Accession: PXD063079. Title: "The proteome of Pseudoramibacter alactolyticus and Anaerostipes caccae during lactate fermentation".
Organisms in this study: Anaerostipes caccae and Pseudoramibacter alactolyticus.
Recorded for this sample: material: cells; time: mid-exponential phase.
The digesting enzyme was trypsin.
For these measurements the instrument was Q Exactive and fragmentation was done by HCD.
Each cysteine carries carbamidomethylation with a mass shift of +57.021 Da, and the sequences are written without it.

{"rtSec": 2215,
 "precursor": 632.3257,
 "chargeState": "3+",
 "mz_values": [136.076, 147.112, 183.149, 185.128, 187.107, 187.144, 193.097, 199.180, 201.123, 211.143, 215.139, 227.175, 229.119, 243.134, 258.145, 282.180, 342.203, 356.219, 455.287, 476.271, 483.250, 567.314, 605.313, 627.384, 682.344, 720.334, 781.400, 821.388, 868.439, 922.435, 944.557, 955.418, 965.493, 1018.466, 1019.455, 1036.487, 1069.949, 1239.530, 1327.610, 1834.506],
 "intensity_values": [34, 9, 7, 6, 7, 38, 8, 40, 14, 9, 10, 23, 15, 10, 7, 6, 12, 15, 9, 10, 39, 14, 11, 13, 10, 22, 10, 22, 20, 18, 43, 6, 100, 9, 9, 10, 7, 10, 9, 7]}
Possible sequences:
- LIEVIAGYNTTDETVEK (secure, 99%)
Modified residues: none
Chemical formula: C83H135N19O31
Precursor error: -1.0 ppm
Bond coverage: 11 of 16
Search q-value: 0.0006
Taxon: Pseudoramibacter alactolyticus
Measured neutral mass: 1893.955 Da
Fragment annotation:
- immonium Y, 136.08
- y1, 147.11
- a2, 199.18
- b2, 227.18
- y2-H2O, 258.15
- int IEV, 342.20
- b3, 356.22
- b4, 455.29
- y4, 476.27
- y5, 605.31
- y6, 720.33
- y7, 821.39
- y8, 922.44
- y9-H2O, 1018.47
- y9-NH3, 1019.46
- y9, 1036.49
- y11-NH3, 1239.53
- y12, 1327.61
Another precursor seems to contribute: VSIPSVDGLYSK (2+, m/z 632.84): b2 187.11, y5 567.31, y6 682.34, y8 868.44, y9 965.49